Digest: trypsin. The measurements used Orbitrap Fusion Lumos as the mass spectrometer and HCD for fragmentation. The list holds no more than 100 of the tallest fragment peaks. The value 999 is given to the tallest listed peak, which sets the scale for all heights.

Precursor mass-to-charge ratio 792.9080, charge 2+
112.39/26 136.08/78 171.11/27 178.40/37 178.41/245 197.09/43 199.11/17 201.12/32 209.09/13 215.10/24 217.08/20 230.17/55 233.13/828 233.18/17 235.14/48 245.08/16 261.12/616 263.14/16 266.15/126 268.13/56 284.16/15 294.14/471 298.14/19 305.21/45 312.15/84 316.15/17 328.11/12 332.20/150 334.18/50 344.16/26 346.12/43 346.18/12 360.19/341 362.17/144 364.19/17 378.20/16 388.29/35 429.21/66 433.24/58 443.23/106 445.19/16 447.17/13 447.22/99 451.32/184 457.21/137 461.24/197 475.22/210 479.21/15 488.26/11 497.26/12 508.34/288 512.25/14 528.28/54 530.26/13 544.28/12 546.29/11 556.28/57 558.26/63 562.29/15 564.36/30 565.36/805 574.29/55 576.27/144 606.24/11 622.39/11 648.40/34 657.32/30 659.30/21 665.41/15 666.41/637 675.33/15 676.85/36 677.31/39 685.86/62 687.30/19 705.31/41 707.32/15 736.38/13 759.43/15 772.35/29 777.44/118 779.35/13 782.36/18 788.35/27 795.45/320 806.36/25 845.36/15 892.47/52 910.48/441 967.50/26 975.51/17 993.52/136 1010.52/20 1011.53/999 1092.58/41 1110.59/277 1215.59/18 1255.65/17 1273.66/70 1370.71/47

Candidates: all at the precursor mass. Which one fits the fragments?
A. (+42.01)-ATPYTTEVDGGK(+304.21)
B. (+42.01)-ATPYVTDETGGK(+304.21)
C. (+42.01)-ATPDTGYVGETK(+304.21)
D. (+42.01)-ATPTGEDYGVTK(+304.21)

The answer is B.

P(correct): 99%
Assigned peaks:
y1	451.32
y2	508.34
y3	565.36
y4	666.41
y5	795.45
y6	910.48
y7	1011.53
y8	1110.59
y9	1273.66
y10	1370.71
y10++	685.86
y11++	736.38
b2	215.10
b3	312.15
b4	475.22
b5	574.29
b6	675.33
y4-H2O	648.40
y5-H2O	777.44
y6-H2O	892.47
y7-H2O	993.52
y7-H2O++	497.26
y8-H2O	1092.58
y9-H2O	1255.65
y10-H2O++	676.85
b2-H2O	197.09
b3-H2O	294.14
b4-H2O	457.21
b5-H2O	556.28
b6-H2O	657.32
b7-H2O	772.35
a3	284.16
a4	447.22
a5	546.29
internal TP-CO	171.11
internal TP	199.11
internal VT	201.12
internal TD	217.08
internal PY-CO	233.13
internal YV-CO	235.14
internal DE	245.08
internal PY	261.12
internal YV	263.14
internal VTD-H2O	298.14
internal VTD	316.15
internal TDE-H2O	328.11
internal TPY-H2O	344.16
internal TDE	346.12
internal YVT-H2O	346.18
internal PYV	360.19
internal TPY	362.17
internal YVT	364.19
internal VTDE	445.19
internal TDET	447.17
internal TPYV	461.24
internal YVTD	479.21
internal PYVTD	576.27
internal PYVTDE	705.31
Imm-Y	136.08
intact tag	305.21